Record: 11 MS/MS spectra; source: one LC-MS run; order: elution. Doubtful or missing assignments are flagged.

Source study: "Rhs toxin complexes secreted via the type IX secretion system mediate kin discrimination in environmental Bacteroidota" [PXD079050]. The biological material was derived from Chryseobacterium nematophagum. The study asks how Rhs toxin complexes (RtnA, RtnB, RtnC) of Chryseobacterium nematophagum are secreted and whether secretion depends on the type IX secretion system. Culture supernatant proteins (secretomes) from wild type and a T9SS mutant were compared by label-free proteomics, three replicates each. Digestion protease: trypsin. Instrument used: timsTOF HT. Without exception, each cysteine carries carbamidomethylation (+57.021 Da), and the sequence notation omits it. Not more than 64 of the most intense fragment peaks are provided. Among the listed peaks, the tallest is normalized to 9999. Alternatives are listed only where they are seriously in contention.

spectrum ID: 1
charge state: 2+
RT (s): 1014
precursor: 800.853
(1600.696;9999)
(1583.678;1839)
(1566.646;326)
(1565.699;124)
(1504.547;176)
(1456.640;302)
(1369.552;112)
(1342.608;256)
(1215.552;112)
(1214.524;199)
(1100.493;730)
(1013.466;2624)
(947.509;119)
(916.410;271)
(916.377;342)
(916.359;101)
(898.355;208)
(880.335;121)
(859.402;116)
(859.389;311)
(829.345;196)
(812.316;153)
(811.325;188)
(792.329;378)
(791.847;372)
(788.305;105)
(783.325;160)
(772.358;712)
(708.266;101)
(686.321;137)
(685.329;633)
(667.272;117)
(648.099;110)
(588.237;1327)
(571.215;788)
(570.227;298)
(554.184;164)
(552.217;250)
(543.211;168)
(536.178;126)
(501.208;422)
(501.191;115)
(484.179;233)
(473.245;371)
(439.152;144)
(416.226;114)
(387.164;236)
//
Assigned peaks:
mz,ion
387.164,b4
416.226,y4
473.245,y5
484.179,b5-NH3
501.208,b5
570.227,b6-H2O
571.215,b6-NH3
588.237,b6
667.272,b7-H2O
685.329,y7
772.358,y8
791.847,parent-H2O^2
792.329,parent-NH3^2
811.325,b9-H2O
812.316,b9-NH3
829.345,b9
859.389,y9
898.355,b10-H2O
916.377,b10
916.410,y10
1013.466,y11
1100.493,y12
1214.524,y13
1342.608,y14
1456.640,y15
1600.696,parent
Putative peptide: SGNQNSPGSSPDGGPSR, firm
PTMs: none
Molecular formula: C61H97N23O28
Calculated mass: 1599.6873 Da
Protein's organism: Chryseobacterium nematophagum

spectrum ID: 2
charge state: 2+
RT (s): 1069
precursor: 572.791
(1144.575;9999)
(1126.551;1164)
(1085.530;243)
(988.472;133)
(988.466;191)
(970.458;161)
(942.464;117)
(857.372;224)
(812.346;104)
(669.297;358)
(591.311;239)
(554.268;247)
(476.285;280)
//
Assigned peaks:
mz,ion
476.285,y4
554.268,b5
591.311,y5
669.297,b6
857.372,b8
942.464,a9
970.458,b9
988.466,y9
1144.575,parent
Putative peptide: RPNADDSTLR, good
PTMs: none
Molecular formula: C45H77N17O18
Calculated mass: 1143.5632 Da

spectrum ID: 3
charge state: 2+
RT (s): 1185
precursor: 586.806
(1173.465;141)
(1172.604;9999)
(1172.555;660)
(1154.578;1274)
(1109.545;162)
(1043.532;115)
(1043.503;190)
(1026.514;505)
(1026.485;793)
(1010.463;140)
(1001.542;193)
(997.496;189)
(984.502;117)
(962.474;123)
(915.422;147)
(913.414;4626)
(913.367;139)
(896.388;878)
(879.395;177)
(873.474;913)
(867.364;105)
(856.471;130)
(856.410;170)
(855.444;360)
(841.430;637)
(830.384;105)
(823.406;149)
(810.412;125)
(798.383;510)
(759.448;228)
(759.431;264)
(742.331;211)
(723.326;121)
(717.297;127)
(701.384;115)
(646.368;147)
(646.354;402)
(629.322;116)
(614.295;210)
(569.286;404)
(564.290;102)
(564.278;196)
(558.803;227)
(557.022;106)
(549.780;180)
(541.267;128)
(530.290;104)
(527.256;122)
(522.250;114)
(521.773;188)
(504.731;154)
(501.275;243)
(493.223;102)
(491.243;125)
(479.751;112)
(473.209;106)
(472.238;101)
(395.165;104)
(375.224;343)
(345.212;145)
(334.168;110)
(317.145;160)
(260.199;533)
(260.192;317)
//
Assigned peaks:
mz,ion
260.199,y2
375.224,y3
472.238,y4-H2O
501.275,y8^2
527.256,b5
549.780,y9-NH3^2
629.322,y5-NH3
646.354,y5
759.431,y6
798.383,b7
873.474,y7
896.388,b8-NH3
913.414,b8
984.502,y8-NH3
1001.542,y8
1026.485,b9
1172.604,parent
Putative peptide: GNQNLRN[Deamidated]DIK, good
PTMs: deamidation on N7
Molecular formula: C47H81N17O18
Calculated mass: 1171.5945 Da

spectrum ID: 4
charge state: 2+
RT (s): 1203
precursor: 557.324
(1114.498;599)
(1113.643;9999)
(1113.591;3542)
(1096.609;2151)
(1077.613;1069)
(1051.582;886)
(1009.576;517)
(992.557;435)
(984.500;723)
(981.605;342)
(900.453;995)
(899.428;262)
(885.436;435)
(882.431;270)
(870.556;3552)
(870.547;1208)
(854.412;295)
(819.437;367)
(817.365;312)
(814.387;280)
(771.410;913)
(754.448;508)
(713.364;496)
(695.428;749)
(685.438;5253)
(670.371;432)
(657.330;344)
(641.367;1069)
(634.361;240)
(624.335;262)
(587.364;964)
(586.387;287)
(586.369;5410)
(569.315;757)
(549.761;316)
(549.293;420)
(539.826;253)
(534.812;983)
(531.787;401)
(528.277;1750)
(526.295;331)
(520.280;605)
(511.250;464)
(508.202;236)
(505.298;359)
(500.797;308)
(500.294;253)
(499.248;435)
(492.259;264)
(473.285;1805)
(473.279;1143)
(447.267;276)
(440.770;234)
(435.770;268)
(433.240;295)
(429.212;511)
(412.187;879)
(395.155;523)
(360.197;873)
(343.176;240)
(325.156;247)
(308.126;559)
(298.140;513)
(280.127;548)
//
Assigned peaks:
mz,ion
343.176,y3-NH3
360.197,y3
412.187,b4-NH3
429.212,b4
433.240,b8-NH3^2
473.285,y4
511.250,b5-NH3
528.277,b5
586.369,y5
624.335,b6-NH3
641.367,b6
685.438,y6
754.448,b7
1113.643,parent
Putative peptide: GNEKVIIQGR, fair

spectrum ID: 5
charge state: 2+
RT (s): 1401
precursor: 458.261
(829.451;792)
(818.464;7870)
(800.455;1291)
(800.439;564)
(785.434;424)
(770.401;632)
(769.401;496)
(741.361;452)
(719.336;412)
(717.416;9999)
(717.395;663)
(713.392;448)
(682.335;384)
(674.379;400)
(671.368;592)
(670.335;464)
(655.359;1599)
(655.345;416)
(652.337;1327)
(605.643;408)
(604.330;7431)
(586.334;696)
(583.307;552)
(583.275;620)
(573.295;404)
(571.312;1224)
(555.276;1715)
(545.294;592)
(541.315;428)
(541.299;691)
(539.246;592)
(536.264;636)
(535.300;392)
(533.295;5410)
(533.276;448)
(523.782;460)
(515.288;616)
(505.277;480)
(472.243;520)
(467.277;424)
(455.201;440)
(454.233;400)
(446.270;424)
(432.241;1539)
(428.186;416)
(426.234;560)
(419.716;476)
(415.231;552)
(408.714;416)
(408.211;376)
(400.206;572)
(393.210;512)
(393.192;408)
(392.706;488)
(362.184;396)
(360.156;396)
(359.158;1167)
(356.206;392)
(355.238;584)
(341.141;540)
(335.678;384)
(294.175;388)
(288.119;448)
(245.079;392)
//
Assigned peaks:
mz,ion
288.119,internal TGE
359.158,internal ATGE
432.241,y4
515.288,y5-H2O
533.295,y5
541.299,b6
604.330,y6
652.337,b7-H2O
670.335,b7
717.416,y7
769.401,b8
800.455,y8-H2O
818.464,y8
Putative peptide: PTLATGEVK, firm
PTMs: none
Molecular formula: C40H70N10O14
Calculated mass: 914.5073 Da

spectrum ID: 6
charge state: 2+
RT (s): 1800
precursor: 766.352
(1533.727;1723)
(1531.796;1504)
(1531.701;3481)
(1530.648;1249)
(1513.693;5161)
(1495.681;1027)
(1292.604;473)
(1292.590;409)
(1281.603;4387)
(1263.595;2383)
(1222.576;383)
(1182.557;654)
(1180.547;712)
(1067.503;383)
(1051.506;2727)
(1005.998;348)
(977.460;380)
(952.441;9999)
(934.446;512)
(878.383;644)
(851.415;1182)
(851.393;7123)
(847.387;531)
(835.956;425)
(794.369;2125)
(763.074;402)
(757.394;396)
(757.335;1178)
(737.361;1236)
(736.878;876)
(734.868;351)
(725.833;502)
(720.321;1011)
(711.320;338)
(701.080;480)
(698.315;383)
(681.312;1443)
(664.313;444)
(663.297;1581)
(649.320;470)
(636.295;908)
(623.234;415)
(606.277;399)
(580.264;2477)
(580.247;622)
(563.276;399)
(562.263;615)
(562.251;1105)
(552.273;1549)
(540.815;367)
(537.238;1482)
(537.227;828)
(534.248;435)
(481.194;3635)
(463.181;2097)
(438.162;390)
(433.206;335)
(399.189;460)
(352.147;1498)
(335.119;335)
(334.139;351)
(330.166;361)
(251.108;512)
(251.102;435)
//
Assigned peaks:
mz,ion
251.102,b2
330.166,internal TEV
334.139,b3-H2O
352.147,b3
463.181,b4-H2O
481.194,b4
537.238,y5
562.251,b5-H2O
580.264,b5
636.295,y6
663.297,b6-H2O
681.312,b6
720.321,b7-H2O
737.361,y7
757.335,parent-H2O^2
794.369,y8
851.393,y9
878.383,b9-H2O
934.446,y10-H2O
952.441,y10
977.460,b10-H2O
1051.506,y11
1180.547,y12
1263.595,y13-H2O
1281.603,y13
1531.701,parent
Putative peptide: SYTEVTGGTVSMDGK, firm
PTMs: none
Molecular formula: C63H102N16O26S
Calculated mass: 1530.6872 Da

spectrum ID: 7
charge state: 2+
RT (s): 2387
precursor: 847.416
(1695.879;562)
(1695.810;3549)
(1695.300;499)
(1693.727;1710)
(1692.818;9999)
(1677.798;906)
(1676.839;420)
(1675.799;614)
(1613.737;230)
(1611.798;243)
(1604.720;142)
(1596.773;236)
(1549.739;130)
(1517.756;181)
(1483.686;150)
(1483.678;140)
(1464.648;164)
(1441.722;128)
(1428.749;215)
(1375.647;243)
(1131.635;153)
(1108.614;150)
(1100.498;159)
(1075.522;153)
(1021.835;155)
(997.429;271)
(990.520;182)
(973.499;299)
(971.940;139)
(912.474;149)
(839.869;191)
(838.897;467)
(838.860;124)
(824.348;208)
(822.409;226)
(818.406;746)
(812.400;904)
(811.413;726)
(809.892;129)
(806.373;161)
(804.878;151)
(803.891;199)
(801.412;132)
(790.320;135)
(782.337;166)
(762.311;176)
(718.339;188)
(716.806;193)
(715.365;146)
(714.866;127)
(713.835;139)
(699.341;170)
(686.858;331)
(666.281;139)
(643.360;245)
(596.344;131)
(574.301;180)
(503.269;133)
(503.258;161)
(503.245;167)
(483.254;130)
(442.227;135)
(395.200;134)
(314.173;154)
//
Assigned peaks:
mz,ion
483.254,b5
596.344,b6
713.835,y12^2
782.337,y6
838.897,parent-NH3^2
912.474,b9
997.429,y8
1075.522,b10
1483.678,y13
1596.773,y14
Putative peptide: PIGNTLTNTYDNWGK, good
PTMs: none
Molecular formula: C75H112N20O25
Calculated mass: 1692.8107 Da
Protein's organism: Chryseobacterium nematophagum

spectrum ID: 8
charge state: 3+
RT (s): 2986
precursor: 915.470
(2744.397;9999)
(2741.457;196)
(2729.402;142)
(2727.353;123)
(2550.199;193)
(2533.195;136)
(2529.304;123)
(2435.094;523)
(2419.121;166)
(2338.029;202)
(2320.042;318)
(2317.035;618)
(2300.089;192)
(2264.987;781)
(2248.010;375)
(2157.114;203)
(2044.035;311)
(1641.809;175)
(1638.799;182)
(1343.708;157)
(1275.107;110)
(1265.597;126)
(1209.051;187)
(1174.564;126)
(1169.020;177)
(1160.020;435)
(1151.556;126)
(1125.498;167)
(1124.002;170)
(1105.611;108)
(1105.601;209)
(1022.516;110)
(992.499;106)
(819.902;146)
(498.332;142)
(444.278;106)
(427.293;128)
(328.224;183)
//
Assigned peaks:
mz,ion
444.278,y4
1022.516,y18^2
1105.601,y10
1343.708,y12
2044.035,y18
2157.114,y19
2529.304,y23
2744.397,parent
Putative peptide: TNMGAIIHYTAIN[Deamidated]THPGFFNVPVTK, tentative; TNMGAIIHYTAINTHPGFFNVPVTK via the M+1 peak, speculative

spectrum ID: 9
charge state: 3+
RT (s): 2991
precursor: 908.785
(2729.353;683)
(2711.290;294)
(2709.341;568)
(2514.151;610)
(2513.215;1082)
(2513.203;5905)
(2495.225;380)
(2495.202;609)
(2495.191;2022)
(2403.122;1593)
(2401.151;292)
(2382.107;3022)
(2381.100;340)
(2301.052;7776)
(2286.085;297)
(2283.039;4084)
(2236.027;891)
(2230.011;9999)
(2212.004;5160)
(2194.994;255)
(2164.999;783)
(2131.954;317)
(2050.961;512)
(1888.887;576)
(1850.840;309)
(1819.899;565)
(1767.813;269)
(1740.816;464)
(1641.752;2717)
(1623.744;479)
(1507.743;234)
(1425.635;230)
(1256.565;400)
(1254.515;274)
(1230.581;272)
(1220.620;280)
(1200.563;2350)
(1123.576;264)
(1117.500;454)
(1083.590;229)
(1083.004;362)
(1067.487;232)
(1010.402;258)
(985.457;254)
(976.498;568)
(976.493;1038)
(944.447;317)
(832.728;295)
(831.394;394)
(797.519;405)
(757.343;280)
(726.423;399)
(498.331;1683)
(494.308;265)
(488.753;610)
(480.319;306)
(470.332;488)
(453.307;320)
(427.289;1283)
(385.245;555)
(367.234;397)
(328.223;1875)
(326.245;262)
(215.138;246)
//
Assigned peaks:
mz,ion
326.245,b3
494.308,y4
944.447,y17^2
1083.004,y19^2
1083.590,b9
1230.581,y11
1623.744,y15-H2O
1641.752,y15
1740.816,y16
2050.961,y18
2164.999,y19
2236.027,y20
2381.100,y21-H2O
2382.107,y21-NH3
2495.191,y22-NH3
Putative peptide: LVIYANYFVPQ[Deamidated]GQFTDDSGNPHIK, tentative; LVIYANYFVPQGQ[Deamidated]FTDDSGNPHIK, speculative
Protein's organism: Chryseobacterium nematophagum

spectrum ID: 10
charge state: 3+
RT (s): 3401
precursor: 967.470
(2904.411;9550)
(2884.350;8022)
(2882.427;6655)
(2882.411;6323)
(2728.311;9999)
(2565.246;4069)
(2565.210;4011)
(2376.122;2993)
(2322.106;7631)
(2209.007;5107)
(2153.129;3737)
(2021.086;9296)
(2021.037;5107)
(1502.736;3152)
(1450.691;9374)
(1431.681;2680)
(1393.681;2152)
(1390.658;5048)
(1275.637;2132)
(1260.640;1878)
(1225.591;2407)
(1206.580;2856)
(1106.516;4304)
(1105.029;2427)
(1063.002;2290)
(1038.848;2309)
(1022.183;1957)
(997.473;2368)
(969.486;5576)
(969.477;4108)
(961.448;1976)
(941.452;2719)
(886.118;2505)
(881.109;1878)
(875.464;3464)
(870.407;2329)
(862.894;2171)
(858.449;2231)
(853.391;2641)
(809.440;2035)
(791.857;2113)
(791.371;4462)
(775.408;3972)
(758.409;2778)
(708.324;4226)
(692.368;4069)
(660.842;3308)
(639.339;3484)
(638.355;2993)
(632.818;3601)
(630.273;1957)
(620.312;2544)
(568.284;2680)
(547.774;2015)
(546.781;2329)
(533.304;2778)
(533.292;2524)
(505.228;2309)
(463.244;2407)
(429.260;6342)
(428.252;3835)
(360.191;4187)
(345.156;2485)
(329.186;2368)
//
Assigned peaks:
mz,ion
329.186,internal INT
546.781,y9^2
568.284,b10^2
632.818,b11^2
638.355,y5
692.368,b6
775.408,y6
791.371,b14^2
961.448,parent-H2O^3
997.473,y17^2
1105.029,y19^2
1206.580,y10
1225.591,y21^2
1450.691,b13
2209.007,y19
2322.106,y20
2376.122,b21
2565.246,y22
2728.311,y23
Putative peptide: TAYDKINTN[Deamidated]LEGEMLNSMVHLYQSK, fair; TAYDKIN[Deamidated]TNLEGEMLNSMVHLYQSK, speculative

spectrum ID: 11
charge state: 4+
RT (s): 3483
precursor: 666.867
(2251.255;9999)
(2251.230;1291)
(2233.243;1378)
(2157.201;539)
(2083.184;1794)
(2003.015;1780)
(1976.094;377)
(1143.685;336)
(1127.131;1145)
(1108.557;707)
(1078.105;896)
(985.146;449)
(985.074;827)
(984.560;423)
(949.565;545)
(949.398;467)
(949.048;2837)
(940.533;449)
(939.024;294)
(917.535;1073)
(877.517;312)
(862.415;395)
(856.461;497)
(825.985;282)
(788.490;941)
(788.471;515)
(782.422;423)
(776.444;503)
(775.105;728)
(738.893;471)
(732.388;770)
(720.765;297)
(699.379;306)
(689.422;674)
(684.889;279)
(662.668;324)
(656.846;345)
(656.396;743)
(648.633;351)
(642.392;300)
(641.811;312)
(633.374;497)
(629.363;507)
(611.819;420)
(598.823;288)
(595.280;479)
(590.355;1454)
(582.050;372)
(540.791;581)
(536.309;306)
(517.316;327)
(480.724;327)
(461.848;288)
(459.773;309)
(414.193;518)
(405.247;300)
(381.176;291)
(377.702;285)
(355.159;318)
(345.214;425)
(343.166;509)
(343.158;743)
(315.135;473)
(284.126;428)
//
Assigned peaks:
mz,ion
284.126,internal PAD
343.158,b3
345.214,y6^2
355.159,internal APAD
414.193,b4
590.355,y5
689.422,y6
788.490,y7
917.535,y8
940.533,y16-NH3^2
949.048,y16^2
984.560,y17^2
1143.685,y10
2083.184,y18
2233.243,y20-H2O
2251.255,y20
Putative peptide: VENAPADAPNIRCILLEVVSKVQ[Deamidated]K, good
PTMs: deamidation on Q23
Molecular formula: C116H198N32O37S
Calculated mass: 2663.4316 Da
Protein's organism: Chryseobacterium nematophagum